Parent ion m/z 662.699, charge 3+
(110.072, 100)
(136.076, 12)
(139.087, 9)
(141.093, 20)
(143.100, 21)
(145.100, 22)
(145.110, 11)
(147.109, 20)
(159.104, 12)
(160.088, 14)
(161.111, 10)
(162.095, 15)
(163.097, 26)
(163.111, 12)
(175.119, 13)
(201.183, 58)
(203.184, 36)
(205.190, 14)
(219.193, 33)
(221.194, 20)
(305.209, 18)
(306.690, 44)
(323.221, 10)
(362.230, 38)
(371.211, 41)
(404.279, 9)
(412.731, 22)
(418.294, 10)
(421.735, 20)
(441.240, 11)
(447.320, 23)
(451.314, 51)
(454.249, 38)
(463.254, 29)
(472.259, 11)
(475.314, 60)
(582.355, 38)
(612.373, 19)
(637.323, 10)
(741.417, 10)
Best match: (+304.21)-GIHETTFNSIMK(+304.21) (confident)
Chemical formula: C74[13C]14H144N22[15N]2O25S
Bond coverage: 8 of 11
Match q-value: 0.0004
Observed mass: 1985.075 Da
Termini: one end was not made by the enzyme
Explained peaks:
immonium H	110.072
whole tag	305.209
b3(2+)	306.690
b1	362.230
b4(2+)	371.211
b5-H2O(2+)	412.731
b5(2+)	421.735
a2	447.320
y1	451.314
b6-H2O(2+)	463.254
b6(2+)	472.259
b2	475.314
y2	582.355
b3	612.373
b9-H2O(2+)	637.323
b4	741.417

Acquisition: The specimen is from Homo sapiens. Sample details: material: uterosacral ligament connective tissue. Peptides were produced with trypsin as the protease. Data acquired on Q Exactive.